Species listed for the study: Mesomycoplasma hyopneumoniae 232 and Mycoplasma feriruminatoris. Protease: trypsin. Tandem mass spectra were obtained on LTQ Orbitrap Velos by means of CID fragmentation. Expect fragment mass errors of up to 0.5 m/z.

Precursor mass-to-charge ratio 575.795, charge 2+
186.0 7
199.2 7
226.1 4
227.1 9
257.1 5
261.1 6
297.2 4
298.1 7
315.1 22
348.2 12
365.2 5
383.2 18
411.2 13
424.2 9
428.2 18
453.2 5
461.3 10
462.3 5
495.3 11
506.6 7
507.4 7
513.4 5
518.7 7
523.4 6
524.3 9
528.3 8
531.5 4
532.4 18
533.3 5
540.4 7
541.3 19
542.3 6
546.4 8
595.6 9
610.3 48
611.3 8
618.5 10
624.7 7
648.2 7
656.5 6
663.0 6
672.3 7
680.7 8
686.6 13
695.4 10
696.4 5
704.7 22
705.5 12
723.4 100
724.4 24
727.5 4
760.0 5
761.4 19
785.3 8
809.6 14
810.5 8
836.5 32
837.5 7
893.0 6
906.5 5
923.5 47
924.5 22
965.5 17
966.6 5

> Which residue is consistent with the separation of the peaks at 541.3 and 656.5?
They sit 115.2 apart, and that matches aspartate (D) (residue mass 115.0).

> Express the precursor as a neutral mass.
1149.575 Da, i.e. (m/z − 1.00728) × 2.

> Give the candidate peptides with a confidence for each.
ANEIIDAYNK
Probability: 0.99

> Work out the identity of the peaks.
186.0 = b2 | 261.1 = y2 | 297.2 = b3-H2O | 298.1 = b3-NH3 | 315.1 = b3 | 411.2 = b4-NH3 | 424.2 = y3 | 428.2 = b4 | 495.3 = y4 | 513.4 = a5 | 523.4 = b5-H2O | 524.3 = b5-NH3 | 540.4 = y9^2+ | 541.3 = b5 | 542.3 = b5 isotope | 610.3 = y5 | 611.3 = y5 isotope | 656.5 = b6 | 723.4 = y6 | 724.4 = y6 isotope | 727.5 = b7 | 836.5 = y7 | 837.5 = y7 isotope | 965.5 = y8 | 966.6 = y8 isotope

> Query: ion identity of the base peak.
m/z: 723.4 | Ion: y6 | Description: the last 6 residues (IDAYNK), charge 1+

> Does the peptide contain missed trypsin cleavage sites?
No missed sites.

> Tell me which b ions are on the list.
b2, b3, b4, b5, b6 and b7.

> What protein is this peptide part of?
Small ribosomal subunit protein uS7 (rpsG, Q601W7, Mesomycoplasma hyopneumoniae), residues 121 to 130.